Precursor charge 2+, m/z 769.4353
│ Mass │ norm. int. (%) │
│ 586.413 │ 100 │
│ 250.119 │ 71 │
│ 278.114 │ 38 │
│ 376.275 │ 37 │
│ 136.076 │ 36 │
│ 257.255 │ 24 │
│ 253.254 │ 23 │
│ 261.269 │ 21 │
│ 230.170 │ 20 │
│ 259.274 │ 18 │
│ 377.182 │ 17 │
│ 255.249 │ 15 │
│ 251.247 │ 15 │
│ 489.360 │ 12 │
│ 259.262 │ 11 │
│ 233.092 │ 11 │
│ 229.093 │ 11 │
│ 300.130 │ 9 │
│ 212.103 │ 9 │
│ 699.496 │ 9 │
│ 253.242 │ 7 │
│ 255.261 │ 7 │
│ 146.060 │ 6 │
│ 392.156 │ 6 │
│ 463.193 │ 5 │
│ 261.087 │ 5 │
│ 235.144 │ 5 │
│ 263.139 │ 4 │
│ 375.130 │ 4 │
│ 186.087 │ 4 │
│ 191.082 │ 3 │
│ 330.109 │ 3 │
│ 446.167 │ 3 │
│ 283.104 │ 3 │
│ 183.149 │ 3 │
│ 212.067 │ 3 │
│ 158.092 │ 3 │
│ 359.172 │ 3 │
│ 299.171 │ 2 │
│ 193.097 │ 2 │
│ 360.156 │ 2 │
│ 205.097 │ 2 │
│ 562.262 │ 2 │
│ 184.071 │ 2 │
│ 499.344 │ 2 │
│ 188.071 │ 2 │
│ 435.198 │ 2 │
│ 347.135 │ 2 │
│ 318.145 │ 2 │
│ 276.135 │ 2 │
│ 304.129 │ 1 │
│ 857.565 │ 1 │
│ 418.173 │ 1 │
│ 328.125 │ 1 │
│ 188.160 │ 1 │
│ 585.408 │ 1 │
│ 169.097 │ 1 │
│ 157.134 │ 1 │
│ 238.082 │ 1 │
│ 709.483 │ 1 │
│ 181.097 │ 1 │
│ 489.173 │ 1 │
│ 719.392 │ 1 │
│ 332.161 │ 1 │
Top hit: NYVYNNAIPIK(tmt)
ID confidence: near certain, 99%
Competing matches: -
Modified residues: a TMT 6/10/11-plex tag on K11 | Monoisotopic mass: 1536.8503 Da | Share of listed intensity explained: 64% | Backbone bonds with an ion: 6 of 10 | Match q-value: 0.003 | Source protein: Niemann-Pick C2 protein (MGAL_10B001793, A0A8B6F0S7)
Fragment matches: y1 +K(tmt) at 376.275, y2 +I at 489.360, y3 +P at 586.413, y4 +I at 699.496, b2 +NY at 278.114, b3 +V at 377.182, b2-NH3 at 261.087, b3-H2O at 359.172, b3-NH3 at 360.156, a2 at 250.119, int(NA-CO) at 158.092, int(NA) at 186.087, int(NN) at 229.093, int(YV-CO) at 235.144, int(YV) at 263.139, int(NAI) at 299.171, int(NNA) at 300.130, int(YNN) at 392.156, int(YNNA) at 463.193, immonium Y at 136.076, cleaved tag at 230.170

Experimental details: Species: Mytilus galloprovincialis. Hemolymph pools centrifuged into hemocytes and serum; urea/thiourea/CHAPS lysis, acetone precipitation, TCEP/IAA, trypsin digestion; TMT-10plex labelling (5 control, 5 infected), high-pH reversed-phase fractionation into 8 fractions; nanoLC-MS/MS on LTQ-Orbitrap Elite. Sample details: run type: fraction series; material: hemocytes; tmt mix: 5 control and 5 Vibrio splendidus infected pools; fraction: high pH fraction 4. Digestion enzyme: trypsin. MS/MS acquired on LTQ Orbitrap Elite.